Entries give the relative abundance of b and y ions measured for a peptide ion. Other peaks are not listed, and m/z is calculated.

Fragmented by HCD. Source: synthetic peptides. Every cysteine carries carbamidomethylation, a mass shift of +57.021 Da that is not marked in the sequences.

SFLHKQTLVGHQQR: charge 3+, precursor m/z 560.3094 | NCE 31
175.12 17 y1
235.11 32 b2
284.65 21 y4++
303.18 8 y2
313.16 23 y5++
348.19 6 b3
362.70 19 y6++
419.24 4 y7++
421.73 11 b7++
431.24 35 y3
469.76 8 y8++
478.27 20 b8++
485.25 12 b4
527.81 37 b9++
533.79 7 y9++
568.30 24 y4
597.84 46 y10++
613.35 3 b5
624.85 6 b11++
625.32 100 y5
666.37 64 y11++
688.88 4 b12++
722.91 39 y12++
724.38 53 y6
741.40 7 b6
837.47 9 y7
842.45 12 b7
938.52 8 y8
955.54 6 b8
1054.60 3 b9
1066.58 7 y9
1111.63 2 b10
1194.67 3 y10

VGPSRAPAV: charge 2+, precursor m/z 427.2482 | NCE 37
118.09 16 y1
157.10 14 b2
189.12 2 y2
284.66 1 b6++
286.18 16 y3
333.19 1 b7++
349.20 19 y7++
357.21 5 y4
377.71 2 y8++
497.28 8 b5
513.31 9 y5
568.32 4 b6
600.35 62 y6
697.40 44 y7
736.41 8 b8
754.42 100 y8

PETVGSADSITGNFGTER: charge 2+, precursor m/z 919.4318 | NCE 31
175.12 30 y1
227.10 84 b2
304.16 5 y2
328.15 100 b3
427.22 22 b4
462.23 19 y4
609.30 8 y5
723.34 8 y6
780.36 35 y7
881.41 75 y8
994.50 21 y9
1081.53 57 y10
1196.55 42 y11
1267.59 26 y12
1354.62 21 y13
1411.64 66 y14
1510.71 16 y15

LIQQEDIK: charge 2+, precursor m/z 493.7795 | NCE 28
147.11 15 y1
227.18 36 b2
260.20 27 y2
355.23 7 b3
375.22 6 y3
380.70 15 y6++
437.24 12 y7++
483.29 1 b4
504.27 10 y4
612.34 1 b5
632.33 24 y5
727.36 4 b6
760.38 100 y6
840.45 1 b7
873.47 15 y7

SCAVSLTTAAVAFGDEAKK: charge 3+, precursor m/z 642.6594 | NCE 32
147.11 26 y1
248.07 78 b2
275.21 17 y2
319.11 73 b3
346.24 10 y3
397.71 7 y7++
418.18 12 b4
433.22 4 y8++
475.29 14 y4
505.21 5 b5
590.31 10 y5
604.32 8 y12++
647.34 42 y6
654.84 21 y13++
711.39 7 y14++
719.34 10 b7
754.90 31 y15++
794.40 53 y7
804.44 22 y16++
839.95 26 y17++
865.44 100 y8
962.46 5 b10
964.51 53 y9
1035.55 54 y10
1106.58 30 y11
1207.63 31 y12
1308.68 19 y13
1508.80 4 y15

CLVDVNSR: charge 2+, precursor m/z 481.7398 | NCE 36
175.12 10 y1
262.15 5 y2
274.12 26 b2
373.19 5 b3
376.19 11 y3
475.26 71 y4
488.22 1 b4
590.29 65 y5
689.36 100 y6
802.44 12 y7

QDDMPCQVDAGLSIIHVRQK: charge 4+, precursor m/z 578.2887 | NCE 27
147.11 2 y1
244.09 3 b2
359.12 6 b3
390.75 1 y6++
431.27 3 y3
446.26 1 y12+++
479.28 2 y13+++
490.16 23 b4
490.80 5 y8++
530.34 3 y4
547.35 4 y9++
575.86 22 y10++
587.21 8 b5
607.66 8 y16+++
611.37 25 y11++
651.34 1 y17+++
667.40 5 y5
668.89 100 y12++
718.42 43 y13++
747.24 7 b6
780.48 5 y6
782.45 12 y14++
862.47 2 y15++
875.30 12 b7
893.57 1 y7
980.60 4 y8

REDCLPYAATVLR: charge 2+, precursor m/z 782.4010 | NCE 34
175.12 90 y1
286.15 12 b2
288.20 10 y2
386.18 24 b6++
401.18 100 b3
467.71 13 b7++
488.32 3 y4
503.23 21 b8++
538.75 8 b9++
559.36 6 y5
561.21 17 b4
589.27 4 b10++
674.29 41 b5
793.46 13 y7
890.51 67 y8
934.41 24 b7
1003.59 17 y9
1005.45 21 b8
1076.48 20 b9
1163.62 91 y10
1177.53 26 b10
1276.60 16 b11
1278.65 19 y11
1389.68 18 b12
1407.69 20 y12

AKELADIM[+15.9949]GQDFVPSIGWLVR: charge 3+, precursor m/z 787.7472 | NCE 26
175.12 2 y1
200.14 2 b2
274.19 1 y2
329.18 1 b3
387.27 1 y3
415.75 1 y7++
442.27 3 b4
444.73 1 b8++
464.27 47 y8++
513.30 4 b5
513.81 3 y9++
537.27 1 b10++
573.35 2 y4
594.78 6 b11++
628.33 2 b6
630.37 11 y5
668.32 8 b12++
717.85 5 b13++
741.41 3 b7
743.46 5 y6
766.38 1 b14++
809.89 1 b15++
830.49 8 y7
888.45 3 b8
927.54 100 y8
945.47 1 b9
960.49 1 y17++
1026.61 5 y9
1044.53 1 b19++
1073.53 1 b10
1173.68 2 y10
1188.56 5 b11
1288.70 2 y11
1335.62 7 b12
1434.69 13 b13
1473.78 1 y13

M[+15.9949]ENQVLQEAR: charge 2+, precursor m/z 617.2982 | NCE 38
175.12 32 y1
246.16 30 y2
277.09 27 b2
375.20 26 y3
391.13 14 b3
503.26 43 y4
519.19 13 b4
616.34 100 y5
618.26 2 b5
715.41 52 y6
843.47 30 y7
957.51 40 y8
1086.55 10 y9

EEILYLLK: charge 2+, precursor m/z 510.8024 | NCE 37
147.11 62 y1
259.09 35 b2
260.20 100 y2
268.68 1 y4++
325.22 1 y5++
372.18 6 b3
373.28 62 y3
485.26 1 b4
536.34 91 y4
648.32 1 b5
649.43 65 y5
762.51 22 y6
891.55 2 y7

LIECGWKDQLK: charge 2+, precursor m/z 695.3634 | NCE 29
147.11 27 y1
227.18 57 b2
260.20 15 y2
356.22 13 b3
388.26 15 y3
503.28 22 y4
516.25 5 b4
517.76 42 y8++
565.77 6 b9++
573.27 52 b5
582.28 80 y9++
631.38 26 y5
638.82 48 y10++
759.35 5 b6
817.46 13 y6
874.48 50 y7
1002.47 12 b8
1034.51 58 y8
1130.53 17 b9
1163.55 100 y9
1243.61 10 b10
1276.64 5 y10

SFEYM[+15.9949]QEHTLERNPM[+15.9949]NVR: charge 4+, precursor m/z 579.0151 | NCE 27
175.12 5 y1
235.11 33 b2
316.66 2 y5++
364.15 5 b3
451.73 2 y7++
461.57 2 y11+++
547.27 6 y13+++
572.80 2 y9++
596.28 19 y14+++
623.32 9 y10++
632.32 2 y5
650.64 66 y15+++
691.85 10 y11++
693.65 100 y16+++
742.67 5 y17+++
756.37 5 y12++
820.40 9 y13++
841.37 2 b13++
893.92 2 y14++